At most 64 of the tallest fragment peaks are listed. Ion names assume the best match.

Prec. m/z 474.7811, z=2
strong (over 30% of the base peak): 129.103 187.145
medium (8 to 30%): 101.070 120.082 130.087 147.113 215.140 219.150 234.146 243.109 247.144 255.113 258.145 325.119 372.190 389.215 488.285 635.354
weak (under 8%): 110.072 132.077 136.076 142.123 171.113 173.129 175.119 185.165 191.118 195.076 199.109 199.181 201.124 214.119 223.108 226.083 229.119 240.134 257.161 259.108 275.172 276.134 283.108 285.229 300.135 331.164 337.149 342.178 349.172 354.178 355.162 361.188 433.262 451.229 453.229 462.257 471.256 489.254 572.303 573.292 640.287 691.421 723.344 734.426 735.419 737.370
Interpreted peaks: 147.113 = y1, 275.172 = y2, 389.215 = y3, 488.285 = y4, 635.354 = y5, 734.426 = y6, 215.140 = b2, 129.103 = y1-H2O, 130.087 = y1-NH3, 257.161 = y2-H2O, 258.145 = y2-NH3, 372.190 = y3-NH3, 471.256 = y4-NH3, 187.145 = a2, 214.119 = internal VN, 219.150 = internal VF-CO, 243.109 = internal NQ, 247.144 = internal VF, 342.178 = internal VNQ, 361.188 = internal FVN, 101.070 = immonium Q, 120.082 = immonium F
Proposed sequence: TLVFVNQK
Certainty: secure
Modified residues: none
Monoisotopic mass: 947.5440 Da
Mass error: +3.8 ppm
Intensity explained: 66%
Cleavages seen: 6 of 7
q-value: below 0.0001
Residues the ladder does not order: T1-L2

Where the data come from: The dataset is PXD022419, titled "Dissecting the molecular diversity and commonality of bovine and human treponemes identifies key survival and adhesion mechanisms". Protease used: trypsin. Instrument of acquisition: Q Exactive.